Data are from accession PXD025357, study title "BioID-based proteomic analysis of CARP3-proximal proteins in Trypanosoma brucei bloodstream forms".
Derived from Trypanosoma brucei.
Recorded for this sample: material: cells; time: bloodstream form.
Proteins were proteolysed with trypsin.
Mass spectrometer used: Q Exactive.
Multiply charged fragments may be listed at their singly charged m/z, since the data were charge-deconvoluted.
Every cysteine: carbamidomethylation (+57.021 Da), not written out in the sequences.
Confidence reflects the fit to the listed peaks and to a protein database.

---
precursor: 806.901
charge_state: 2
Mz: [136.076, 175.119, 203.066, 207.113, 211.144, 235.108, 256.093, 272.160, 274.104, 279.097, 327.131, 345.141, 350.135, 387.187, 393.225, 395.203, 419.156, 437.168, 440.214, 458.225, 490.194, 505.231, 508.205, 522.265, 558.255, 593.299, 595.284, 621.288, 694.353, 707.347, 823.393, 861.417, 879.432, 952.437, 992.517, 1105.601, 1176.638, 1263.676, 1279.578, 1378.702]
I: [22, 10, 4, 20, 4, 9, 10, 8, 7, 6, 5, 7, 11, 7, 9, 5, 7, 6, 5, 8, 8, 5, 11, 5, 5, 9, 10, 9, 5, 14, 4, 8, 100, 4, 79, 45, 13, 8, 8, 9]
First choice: AYDSALLATNAEFAR (near certain)
Mods: none | Molecular formula: C71H109N19O24 | Cleavages seen: 11 of 14 | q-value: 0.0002 | From protein: Trichohyalin-plectin-homology domain-containing protein (Tb11.01.2800, Q383H7) | Position in protein: 134-148 | Organism: Trypanosoma brucei | Observed mass: 1611.787 Da
Annotation:
ion	m/z
y1	175.119
y3	393.225
y4	522.265
y5	593.299
y6	707.347
y8	879.432
y9	992.517
y10	1105.601
y11	1176.638
y12	1263.676
y13	1378.702
b2	235.108
b3	350.135
b4	437.168
b5	508.205
b6	621.288
y8-18	861.417
b4-18	419.156
b5-18	490.194
a2	207.113
int(DS)	203.066
int(DSA-18)	256.093
int(SAL)	272.160
int(DSA)	274.104
int(YD)	279.097
int(DSAL)	387.187
imm. Y	136.076